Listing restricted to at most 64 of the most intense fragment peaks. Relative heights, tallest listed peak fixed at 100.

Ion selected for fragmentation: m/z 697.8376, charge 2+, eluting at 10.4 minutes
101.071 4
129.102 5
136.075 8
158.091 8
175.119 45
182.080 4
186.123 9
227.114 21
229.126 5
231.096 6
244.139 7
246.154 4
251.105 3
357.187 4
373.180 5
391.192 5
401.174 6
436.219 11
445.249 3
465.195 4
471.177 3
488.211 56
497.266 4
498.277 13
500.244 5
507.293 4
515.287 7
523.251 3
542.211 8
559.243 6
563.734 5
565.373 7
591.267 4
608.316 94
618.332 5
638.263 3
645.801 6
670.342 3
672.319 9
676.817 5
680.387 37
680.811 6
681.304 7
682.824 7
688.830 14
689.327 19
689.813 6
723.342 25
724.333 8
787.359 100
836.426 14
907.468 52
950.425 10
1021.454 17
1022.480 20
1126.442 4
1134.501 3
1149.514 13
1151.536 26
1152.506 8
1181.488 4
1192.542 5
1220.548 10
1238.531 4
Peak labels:
175.119  y1
246.154  y2
445.249  y4
608.316  y5
723.342  y6
836.426  y7
907.468  y8
1022.480  y9
1151.536  y10
244.139  b2
373.180  b3
488.211  b4
559.243  b5
672.319  b6
787.359  b7
950.425  b8
1021.454  b9
1149.514  b10
1220.548  b11
158.091  y1-17
229.126  y2-17
357.187  y3-17
1134.501  y10-17
645.801  y11-17^2
227.114  b2-17
471.177  b4-17
542.211  b5-17
688.830  prec-18^2
689.327  prec-17^2
401.174  internal RED
101.071  Q immonium
136.075  Y immonium
Leading candidate: SREDAIDYAQAR (99%)
Modifications: none
Calculated mass: 1393.6586 Da
Intensity explained: 75%
Bonds covered: 10 of 11
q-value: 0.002
Stretches of unproven order: S1-R2

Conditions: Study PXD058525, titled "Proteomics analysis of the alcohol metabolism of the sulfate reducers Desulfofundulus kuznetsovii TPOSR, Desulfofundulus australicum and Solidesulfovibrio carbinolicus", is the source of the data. Sample details: organism: Desulfofundulus kuznetsovii; strain: TPOSR; material: cells; genotype: wild type; treatment: electron donor: lactate (control); dose: 20 mM; time: mid-exponential phase; setting: 55 °C. The protein sample was treated with trypsin for digestion. The instrument in this experiment was Orbitrap Exploris 480; ions were fragmented by HCD.